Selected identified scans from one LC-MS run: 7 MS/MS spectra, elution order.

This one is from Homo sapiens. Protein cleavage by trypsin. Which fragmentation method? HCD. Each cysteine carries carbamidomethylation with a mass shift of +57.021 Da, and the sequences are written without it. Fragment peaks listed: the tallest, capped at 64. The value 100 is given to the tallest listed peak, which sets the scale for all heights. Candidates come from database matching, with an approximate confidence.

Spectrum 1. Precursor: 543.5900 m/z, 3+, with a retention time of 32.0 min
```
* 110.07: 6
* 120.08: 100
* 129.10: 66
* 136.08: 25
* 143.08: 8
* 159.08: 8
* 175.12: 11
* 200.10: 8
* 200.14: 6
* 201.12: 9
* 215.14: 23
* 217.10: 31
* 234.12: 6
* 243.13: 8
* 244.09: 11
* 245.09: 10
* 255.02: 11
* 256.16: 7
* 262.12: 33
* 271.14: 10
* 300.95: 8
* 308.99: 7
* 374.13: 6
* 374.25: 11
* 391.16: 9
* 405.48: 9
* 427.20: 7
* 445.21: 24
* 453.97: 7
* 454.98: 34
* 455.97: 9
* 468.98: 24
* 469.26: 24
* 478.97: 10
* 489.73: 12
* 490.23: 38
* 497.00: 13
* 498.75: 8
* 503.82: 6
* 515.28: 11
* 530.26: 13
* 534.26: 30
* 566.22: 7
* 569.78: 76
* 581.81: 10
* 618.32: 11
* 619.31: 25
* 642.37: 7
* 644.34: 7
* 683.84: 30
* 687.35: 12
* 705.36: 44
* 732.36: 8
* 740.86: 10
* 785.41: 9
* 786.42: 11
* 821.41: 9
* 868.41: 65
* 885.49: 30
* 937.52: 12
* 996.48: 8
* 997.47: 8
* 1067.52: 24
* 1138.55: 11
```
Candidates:
1. FNEVAAQYSEDKAR via the M+1 peak (90%)
Calculated mass: 1626.7638 Da; From protein: Peptidyl-prolyl cis-trans isomerase NIMA-interacting 4 (PIN4, Q9Y237); Protein's organism: Homo sapiens
Fragment ions:
- 120.08: imm(F)
- 136.08: imm(Y)
- 143.08: AA internal
- 175.12: y_1
- 200.10: AQ internal
- 200.14: KA internal
- 234.12: a_2
- 244.09: NE internal
- 245.09: b_2-NH3
- 262.12: b_2
- 271.14: AAQ internal
- 374.13: b_3-NH3
- 374.25: y_3
- 391.16: b_3
- 489.73: y_8-H2O(2+)
- 490.23: b_4
- 498.75: y_8(2+)
- 534.26: y_9(2+)
- 569.78: y_10(2+)
- 618.32: y_5
- 619.31: y_11(2+)
- 683.84: y_12(2+)
- 687.35: y_6-H2O
- 705.36: y_6
- 732.36: y_13-NH3(2+)
- 740.86: y_13(2+)
- 868.41: y_7
- 996.48: y_8
- 1067.52: y_9
- 1138.55: y_10

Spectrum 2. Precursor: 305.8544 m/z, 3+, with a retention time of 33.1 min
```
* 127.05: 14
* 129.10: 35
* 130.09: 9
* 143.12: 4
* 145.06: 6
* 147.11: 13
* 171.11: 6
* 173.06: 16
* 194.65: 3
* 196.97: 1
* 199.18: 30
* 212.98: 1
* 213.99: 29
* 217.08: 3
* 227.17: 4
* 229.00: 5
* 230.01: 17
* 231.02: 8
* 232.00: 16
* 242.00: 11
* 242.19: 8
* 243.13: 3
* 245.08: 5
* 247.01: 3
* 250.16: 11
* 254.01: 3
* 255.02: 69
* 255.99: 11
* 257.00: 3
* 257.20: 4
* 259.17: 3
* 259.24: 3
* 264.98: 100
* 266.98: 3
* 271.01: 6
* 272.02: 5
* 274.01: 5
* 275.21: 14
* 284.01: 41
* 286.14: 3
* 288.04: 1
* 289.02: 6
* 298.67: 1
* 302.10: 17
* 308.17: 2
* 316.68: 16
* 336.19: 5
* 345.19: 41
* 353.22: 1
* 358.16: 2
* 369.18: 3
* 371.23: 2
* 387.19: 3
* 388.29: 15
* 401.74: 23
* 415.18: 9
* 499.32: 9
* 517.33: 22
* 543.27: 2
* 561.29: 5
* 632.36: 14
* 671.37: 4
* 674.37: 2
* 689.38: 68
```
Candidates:
1. LLGDELKK (99%)
Calculated mass: 914.5437 Da; From protein: Centromere-associated protein E (CENPE, Q02224); Protein's organism: Homo sapiens
Fragment ions:
- 129.10: y_1-H2O
- 130.09: y_1-NH3
- 147.11: y_1
- 194.65: y_3(2+)
- 199.18: a_2
- 227.17: b_2
- 250.16: y_4-H2O(2+)
- 257.20: y_2-H2O
- 259.17: y_4(2+)
- 275.21: y_2
- 286.14: LGD internal
- 302.10: GDE internal
- 308.17: y_5-NH3(2+)
- 316.68: y_5(2+)
- 336.19: y_6-H2O(2+)
- 345.19: y_6(2+)
- 353.22: ELK-H2O internal
- 358.16: DEL internal
- 371.23: ELK internal
- 388.29: y_3
- 401.74: y_7(2+)
- 415.18: LGDE internal
- 499.32: y_4-H2O
- 517.33: y_4
- 632.36: y_5
- 671.37: y_6-H2O
- 689.38: y_6

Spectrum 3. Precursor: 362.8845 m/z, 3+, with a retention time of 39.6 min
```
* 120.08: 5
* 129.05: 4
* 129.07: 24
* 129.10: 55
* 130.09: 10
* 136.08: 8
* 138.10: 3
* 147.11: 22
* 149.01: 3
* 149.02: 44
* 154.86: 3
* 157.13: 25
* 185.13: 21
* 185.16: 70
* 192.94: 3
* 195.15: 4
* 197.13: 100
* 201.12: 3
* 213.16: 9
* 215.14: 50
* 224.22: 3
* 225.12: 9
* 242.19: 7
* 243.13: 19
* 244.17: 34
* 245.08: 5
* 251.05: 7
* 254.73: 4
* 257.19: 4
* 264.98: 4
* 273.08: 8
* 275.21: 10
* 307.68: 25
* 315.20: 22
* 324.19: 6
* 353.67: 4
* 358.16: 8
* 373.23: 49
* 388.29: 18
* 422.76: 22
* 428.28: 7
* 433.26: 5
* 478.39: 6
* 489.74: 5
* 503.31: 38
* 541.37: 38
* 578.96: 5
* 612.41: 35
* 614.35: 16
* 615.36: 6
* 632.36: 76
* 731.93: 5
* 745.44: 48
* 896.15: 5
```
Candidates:
1. EIVLEDLKK (99%)
Calculated mass: 1085.6332 Da; From protein: RB1-inducible coiled-coil protein 1 (RB1CC1, Q8TDY2); Protein's organism: Homo sapiens
Fragment ions:
- 129.10: y_1-H2O
- 130.09: y_1-NH3
- 147.11: y_1
- 185.16: IV-CO internal
- 213.16: IV internal
- 215.14: a_2
- 225.12: b_2-H2O
- 242.19: LK internal
- 243.13: b_2
- 245.08: ED internal
- 257.19: y_2-H2O
- 275.21: y_2
- 307.68: y_5-H2O(2+)
- 324.19: b_3-H2O
- 358.16: LED internal
- 373.23: y_6(2+)
- 388.29: y_3
- 422.76: y_7(2+)
- 503.31: y_4
- 614.35: y_5-H2O
- 632.36: y_5
- 745.44: y_6

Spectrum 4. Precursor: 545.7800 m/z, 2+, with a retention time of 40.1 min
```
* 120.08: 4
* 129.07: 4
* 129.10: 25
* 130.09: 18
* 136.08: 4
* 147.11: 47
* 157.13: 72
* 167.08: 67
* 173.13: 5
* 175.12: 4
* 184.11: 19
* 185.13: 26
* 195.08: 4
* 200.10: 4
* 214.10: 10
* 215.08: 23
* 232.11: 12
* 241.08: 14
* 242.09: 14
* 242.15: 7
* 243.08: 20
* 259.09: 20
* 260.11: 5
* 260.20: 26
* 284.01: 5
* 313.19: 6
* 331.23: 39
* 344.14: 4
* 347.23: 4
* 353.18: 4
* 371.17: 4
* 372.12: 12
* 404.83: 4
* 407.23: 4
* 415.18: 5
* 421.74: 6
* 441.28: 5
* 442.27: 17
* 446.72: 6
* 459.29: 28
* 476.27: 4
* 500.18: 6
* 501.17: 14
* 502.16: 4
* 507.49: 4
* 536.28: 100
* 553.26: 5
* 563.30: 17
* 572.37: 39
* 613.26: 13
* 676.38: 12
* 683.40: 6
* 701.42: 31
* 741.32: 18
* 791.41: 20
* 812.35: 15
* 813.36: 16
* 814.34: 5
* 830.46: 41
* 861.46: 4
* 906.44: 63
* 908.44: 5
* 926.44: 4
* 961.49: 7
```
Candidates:
1. QMEELQALK via the M+1 peak (90%)
Calculated mass: 1088.5536 Da; From protein: Small kinetochore-associated protein (KNSTRN, Q9Y448); Protein's organism: Homo sapiens
Fragment ions:
- 129.10: y_1-H2O
- 130.09: y_1-NH3
- 147.11: y_1
- 157.13: AL-CO internal
- 185.13: AL internal
- 200.10: QA internal
- 232.11: a_2
- 241.08: EE-H2O internal
- 242.09: b_2-H2O
- 242.15: LQ internal
- 243.08: b_2-NH3
- 259.09: EE internal
- 260.11: b_2
- 260.20: y_2
- 313.19: LQA internal
- 331.23: y_3
- 372.12: b_3-NH3
- 441.28: y_4-H2O
- 442.27: y_4-NH3
- 459.29: y_4
- 500.18: b_4-H2O
- 501.17: b_4-NH3
- 536.28: precursor-H2O(2+)
- 572.37: y_5
- 613.26: b_5-H2O
- 683.40: y_6-H2O
- 701.42: y_6
- 741.32: b_6-H2O
- 812.35: b_7-H2O
- 813.36: b_7-H2O 13C
- 830.46: y_7

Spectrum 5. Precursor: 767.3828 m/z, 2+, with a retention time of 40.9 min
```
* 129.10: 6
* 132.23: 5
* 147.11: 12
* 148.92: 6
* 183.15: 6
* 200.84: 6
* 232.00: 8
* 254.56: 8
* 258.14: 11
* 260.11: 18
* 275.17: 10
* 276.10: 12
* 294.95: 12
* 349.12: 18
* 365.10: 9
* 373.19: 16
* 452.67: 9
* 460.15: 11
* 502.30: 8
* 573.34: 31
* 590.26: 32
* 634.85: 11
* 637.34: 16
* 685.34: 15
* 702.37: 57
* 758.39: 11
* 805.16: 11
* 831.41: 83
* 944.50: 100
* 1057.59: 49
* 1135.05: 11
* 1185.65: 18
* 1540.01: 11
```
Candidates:
1. NSM(+15.99)QLLEEANLQK (99%)
Calculated mass: 1532.7505 Da; From protein: Sodium channel and clathrin linker 1 (SCLT1, Q96NL6); Protein's organism: Homo sapiens
Fragment ions:
- 129.10: y_1-H2O
- 147.11: y_1
- 258.14: y_2-NH3
- 275.17: y_2
- 276.10: M(+15.99)Q internal
- 349.12: b_3
- 460.15: b_4-NH3
- 502.30: y_4
- 573.34: y_5
- 590.26: b_5
- 685.34: b_6-H2O
- 702.37: y_6
- 758.39: precursor-H2O(2+)
- 831.41: y_7
- 944.50: y_8
- 1057.59: y_9
- 1185.65: y_10

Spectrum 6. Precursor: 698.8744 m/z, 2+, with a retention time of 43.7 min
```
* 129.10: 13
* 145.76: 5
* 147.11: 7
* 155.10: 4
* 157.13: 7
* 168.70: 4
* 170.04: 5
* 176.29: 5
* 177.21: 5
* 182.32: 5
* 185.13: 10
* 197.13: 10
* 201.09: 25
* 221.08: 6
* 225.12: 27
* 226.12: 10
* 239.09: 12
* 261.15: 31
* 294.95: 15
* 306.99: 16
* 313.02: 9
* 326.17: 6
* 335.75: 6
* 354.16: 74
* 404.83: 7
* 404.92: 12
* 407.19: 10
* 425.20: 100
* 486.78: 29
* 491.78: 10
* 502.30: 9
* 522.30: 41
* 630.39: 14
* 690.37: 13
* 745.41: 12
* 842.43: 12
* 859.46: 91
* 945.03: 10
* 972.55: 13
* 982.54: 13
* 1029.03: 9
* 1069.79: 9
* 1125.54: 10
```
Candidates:
1. (-17.03)-QLEAINDKLQNK (99%)
Calculated mass: 1395.7358 Da; From protein: Centromere-associated protein E (CENPE, Q02224); Protein's organism: Homo sapiens
Fragment ions:
- 129.10: y_1-H2O
- 147.11: y_1
- 157.13: AI-CO internal
- 185.13: AI internal
- 197.13: a_2
- 201.09: EA internal
- 225.12: b_2
- 261.15: y_2
- 326.17: a_3
- 354.16: b_3
- 407.19: b_4-H2O
- 425.20: b_4
- 486.78: y_8(2+)
- 502.30: y_4
- 522.30: y_9(2+)
- 630.39: y_5
- 690.37: precursor-NH3(2+)
- 745.41: y_6
- 859.46: y_7
- 972.55: y_8

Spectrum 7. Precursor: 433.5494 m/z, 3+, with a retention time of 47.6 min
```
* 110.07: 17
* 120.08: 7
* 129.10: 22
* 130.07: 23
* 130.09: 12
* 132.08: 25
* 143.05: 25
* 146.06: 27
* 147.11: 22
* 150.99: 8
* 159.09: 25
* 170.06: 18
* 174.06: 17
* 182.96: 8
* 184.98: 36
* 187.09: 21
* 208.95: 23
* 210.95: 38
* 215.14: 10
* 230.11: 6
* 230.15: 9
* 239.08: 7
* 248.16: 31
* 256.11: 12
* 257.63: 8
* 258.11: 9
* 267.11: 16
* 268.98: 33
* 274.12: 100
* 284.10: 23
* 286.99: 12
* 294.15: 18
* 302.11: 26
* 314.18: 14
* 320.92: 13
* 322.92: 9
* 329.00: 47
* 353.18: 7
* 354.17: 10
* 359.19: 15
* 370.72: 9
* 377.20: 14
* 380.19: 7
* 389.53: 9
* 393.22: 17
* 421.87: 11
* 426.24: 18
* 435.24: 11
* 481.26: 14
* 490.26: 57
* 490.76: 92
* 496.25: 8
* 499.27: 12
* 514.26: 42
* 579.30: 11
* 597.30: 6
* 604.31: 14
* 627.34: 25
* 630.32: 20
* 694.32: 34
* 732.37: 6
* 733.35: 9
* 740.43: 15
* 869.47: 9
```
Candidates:
1. N(+0.98)WQELLHETK (98%)
Calculated mass: 1297.6303 Da; From protein: Synaptonemal complex central element protein 3 (SYCE3, A1L190); Protein's organism: Homo sapiens
Fragment ions:
- 110.07: imm(H)
- 129.10: y_1-H2O
- 130.09: y_1-NH3
- 147.11: y_1
- 159.09: imm(W)
- 230.11: QE-CO internal
- 230.15: y_2-H2O
- 248.16: y_2
- 257.63: y_4(2+)
- 258.11: QE internal
- 267.11: HE internal
- 274.12: a_2
- 284.10: b_2-H2O
- 302.11: b_2
- 314.18: y_5(2+)
- 359.19: y_3-H2O
- 370.72: y_6(2+)
- 377.20: y_3
- 380.19: LHE internal
- 426.24: y_7-H2O(2+)
- 435.24: y_7(2+)
- 490.26: y_8-H2O(2+)
- 490.76: y_8-NH3(2+)
- 496.25: y_4-H2O
- 499.27: y_8(2+)
- 514.26: y_4
- 627.34: y_5
- 740.43: y_6
- 869.47: y_7